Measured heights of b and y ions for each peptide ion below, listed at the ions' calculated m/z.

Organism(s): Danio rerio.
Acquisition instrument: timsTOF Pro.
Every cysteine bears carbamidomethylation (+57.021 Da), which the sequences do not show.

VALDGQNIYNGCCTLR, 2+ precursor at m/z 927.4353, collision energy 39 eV
```
'284.197' '92.5' b(3)
'288.203' '13.4' y(2)
'389.251' '26.9' y(3)
'399.224' '89.6' b(4)
'456.245' '37.3' b(5)
'549.281' '41.8' y(4)
'584.304' '37.3' b(6)
'698.347' '76.1' b(7)
'709.312' '14.9' y(5)
'766.333' '86.6' y(6)
'811.431' '46.3' b(8)
'880.376' '100.0' y(7)
'974.494' '58.2' b(9)
'1043.440' '83.6' y(8)
'1145.559' '19.4' b(11)
'1156.524' '35.8' y(9)
'1270.567' '17.9' y(10)
'1398.625' '37.3' y(11)
'1455.647' '13.4' y(12)
```

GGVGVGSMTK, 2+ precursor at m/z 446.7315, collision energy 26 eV
```
'214.119' '13.9' b(3)
'248.160' '44.0' y(2)
'271.140' '22.0' b(4)
'370.208' '4.7' b(5)
'379.201' '28.7' y(3)
'427.230' '10.9' b(6)
'466.233' '27.9' y(4)
'523.254' '75.8' y(5)
'622.323' '15.0' y(6)
'645.302' '2.5' b(8)
'679.344' '100.0' y(7)
'746.350' '6.4' b(9)
'778.413' '2.5' y(8)
```

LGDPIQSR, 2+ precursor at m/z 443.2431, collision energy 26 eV
```
'262.151' '11.3' y(2)
'286.140' '18.4' b(3)
'383.193' '27.0' b(4)
'390.210' '69.1' y(3)
'496.277' '12.5' b(5)
'503.294' '30.3' y(4)
'600.346' '100.0' y(5)
'715.373' '13.1' y(6)
'772.395' '13.1' y(7)
```

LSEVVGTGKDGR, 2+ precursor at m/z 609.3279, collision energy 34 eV
```
'201.123' '17.2' b(2)
'232.140' '29.9' y(2)
'330.166' '87.8' b(3)
'347.167' '26.2' y(3)
'429.234' '53.4' b(4)
'475.262' '8.6' y(4)
'528.303' '14.0' b(5)
'532.284' '21.7' y(5)
'585.324' '10.0' b(6)
'633.331' '19.9' y(6)
'690.353' '100.0' y(7)
'789.421' '46.1' y(8)
'871.488' '4.1' b(9)
'888.490' '19.9' y(9)
'986.515' '5.4' b(10)
'1017.532' '10.4' y(10)
'1104.564' '19.0' y(11)
```

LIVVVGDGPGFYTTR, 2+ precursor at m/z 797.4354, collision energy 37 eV
```
'326.244' '82.9' b(3)
'377.214' '26.3' y(3)
'425.312' '52.6' b(4)
'524.381' '100.0' b(5)
'540.278' '32.9' y(4)
'581.402' '54.0' b(6)
'687.346' '57.9' y(5)
'696.429' '14.5' b(7)
'744.367' '29.0' y(6)
'753.451' '47.4' b(8)
'841.420' '46.0' y(7)
'898.442' '97.4' y(8)
'1013.469' '42.1' y(9)
'1054.593' '68.4' b(11)
'1070.490' '18.4' y(10)
'1169.559' '11.8' y(11)
'1268.627' '27.6' y(12)
```

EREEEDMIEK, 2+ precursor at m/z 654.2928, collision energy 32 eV
```
'276.155' '15.7' y(2)
'389.239' '65.7' y(3)
'520.280' '14.3' y(4)
'544.236' '81.4' b(4)
'673.279' '51.4' b(5)
'788.306' '100.0' b(6)
'893.392' '25.7' y(7)
'919.346' '28.6' b(7)
'1022.435' '12.9' y(8)
'1032.430' '15.7' b(8)
'1161.473' '28.6' b(9)
```

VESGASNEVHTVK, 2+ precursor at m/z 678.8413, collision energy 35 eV
```
'316.150' '51.2' b(3)
'347.229' '63.4' y(3)
'373.172' '39.0' b(4)
'444.209' '39.0' b(5)
'484.288' '53.7' y(4)
'583.356' '46.3' y(5)
'645.284' '48.8' b(7)
'712.399' '100.0' y(6)
'826.442' '48.8' y(7)
'873.395' '12.2' b(9)
'913.474' '52.4' y(8)
'984.511' '73.2' y(9)
'1010.454' '56.1' b(10)
'1041.532' '14.6' y(10)
'1128.564' '12.2' y(11)
```